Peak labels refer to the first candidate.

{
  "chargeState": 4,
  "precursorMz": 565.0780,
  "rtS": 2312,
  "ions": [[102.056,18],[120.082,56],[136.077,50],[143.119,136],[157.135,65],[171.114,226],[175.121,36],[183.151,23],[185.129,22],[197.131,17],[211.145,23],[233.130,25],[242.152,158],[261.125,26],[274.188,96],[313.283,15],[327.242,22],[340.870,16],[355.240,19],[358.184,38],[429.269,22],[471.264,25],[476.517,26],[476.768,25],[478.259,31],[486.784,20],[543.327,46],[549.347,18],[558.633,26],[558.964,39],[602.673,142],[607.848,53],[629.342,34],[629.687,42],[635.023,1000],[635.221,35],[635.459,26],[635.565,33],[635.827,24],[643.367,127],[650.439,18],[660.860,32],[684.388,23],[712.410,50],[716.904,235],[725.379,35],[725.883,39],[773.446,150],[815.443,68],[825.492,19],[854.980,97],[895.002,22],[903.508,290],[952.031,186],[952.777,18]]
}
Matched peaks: imm. E at 102.056 | imm. F at 120.082 | imm. Y at 136.077 | a2 at 143.119 | int(AL-CO) at 157.135 | b2 at 171.114 | y1 at 175.121 | int(LP-CO) at 183.151 | int(AL) at 185.129 | int(LP) at 211.145 | int(PY-CO) at 233.130 | b3 at 242.152 | int(PY) at 261.125 | y2 at 274.188 | a4 at 327.242 | b4 at 355.240 | y7 2+ at 429.269 | int(LPPY) at 471.264 | y8 2+ at 486.784 | y9 2+ at 543.327 | b6 at 549.347 | y15 3+ at 602.673 | y10 2+ at 607.848 | y16 3+ at 635.023 | y11 2+ at 643.367 | b7 at 712.410 | y12 2+ at 716.904 | y13 2+ at 773.446 | b8 at 825.492 | y14 2+ at 854.980 | y15-NH3 2+ at 895.002 | y15 2+ at 903.508 | y16 2+ at 952.031
Peptide call: VAALPPYLFAEIDRVKAEVR
Reliability: high
PTMs: none
Elemental formula: C105H169N27O28
Theoretical neutral mass: 2256.2630 Da
Matched intensity: 84%
Backbone bonds with an ion: 14 of 19
Protein: Aminotransferase (C3Y92_10570, A0A4V0YQV7)
Protein positions: 10-29
Stretches of unproven order: V1-A2, R14-E18

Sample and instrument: The sample: material: cells; genotype: wild type; treatment: electron donor: ethanol; dose: 20 mM; medium: sulfate basal medium with cobalt and vitamin B12; time: mid-exponential phase. Digestion: trypsin. Data were collected with HCD fragmentation on Orbitrap Exploris 480.